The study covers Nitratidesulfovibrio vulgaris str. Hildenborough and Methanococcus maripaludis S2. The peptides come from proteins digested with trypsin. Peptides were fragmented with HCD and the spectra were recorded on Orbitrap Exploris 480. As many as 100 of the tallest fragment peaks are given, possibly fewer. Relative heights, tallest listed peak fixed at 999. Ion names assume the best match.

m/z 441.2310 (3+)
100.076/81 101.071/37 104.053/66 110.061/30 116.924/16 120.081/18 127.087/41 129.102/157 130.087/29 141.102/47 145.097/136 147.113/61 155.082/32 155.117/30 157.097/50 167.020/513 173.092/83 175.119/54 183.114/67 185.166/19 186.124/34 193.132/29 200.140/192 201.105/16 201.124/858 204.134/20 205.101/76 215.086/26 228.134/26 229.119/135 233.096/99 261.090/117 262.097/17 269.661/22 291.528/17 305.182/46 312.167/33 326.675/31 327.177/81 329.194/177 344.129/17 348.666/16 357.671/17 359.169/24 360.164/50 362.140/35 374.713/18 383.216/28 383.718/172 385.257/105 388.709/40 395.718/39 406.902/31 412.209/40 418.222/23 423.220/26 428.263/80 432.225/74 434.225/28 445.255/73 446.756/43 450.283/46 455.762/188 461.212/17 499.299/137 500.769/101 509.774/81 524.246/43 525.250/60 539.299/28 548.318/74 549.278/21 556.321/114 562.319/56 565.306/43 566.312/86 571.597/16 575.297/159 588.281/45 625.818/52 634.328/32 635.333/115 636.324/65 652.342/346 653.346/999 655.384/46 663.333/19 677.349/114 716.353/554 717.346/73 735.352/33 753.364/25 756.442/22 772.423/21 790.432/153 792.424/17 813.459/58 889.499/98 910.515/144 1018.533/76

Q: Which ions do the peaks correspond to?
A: 104.05 -> imm. M | 129.10 -> y1-H2O | 130.09 -> y1-NH3 | 145.10 -> a2 | 147.11 -> y1 | 155.08 -> b2-H2O | 173.09 -> b2 | 186.12 -> y2-H2O | 204.13 -> y2 | 305.18 -> y3 | 395.72 -> y7 2+ | 434.23 -> y4 | 445.26 -> y8 2+ | 500.77 -> y9-H2O 2+ | 509.77 -> y9 2+ | 562.32 -> y5 | 575.30 -> y10 2+ | 588.28 -> b11 2+ | 625.82 -> y11 2+ | 677.35 -> y6 | 772.42 -> y7-H2O | 790.43 -> y7 | 889.50 -> y8 | 1018.53 -> y9

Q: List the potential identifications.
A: ATMEVLDKETGK
Estimated confidence: near certain, 99%

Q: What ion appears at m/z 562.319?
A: The annotation at m/z 562.319 is y5, which stands for the last 5 residues (KETGK), charge 1+.

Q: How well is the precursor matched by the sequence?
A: Using the theoretical m/z of 441.2271, one obtains an error of +8.8 ppm.

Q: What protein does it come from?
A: S-adenosylmethionine synthase (mat, P0CW63, Methanococcus maripaludis), residues 92 to 103.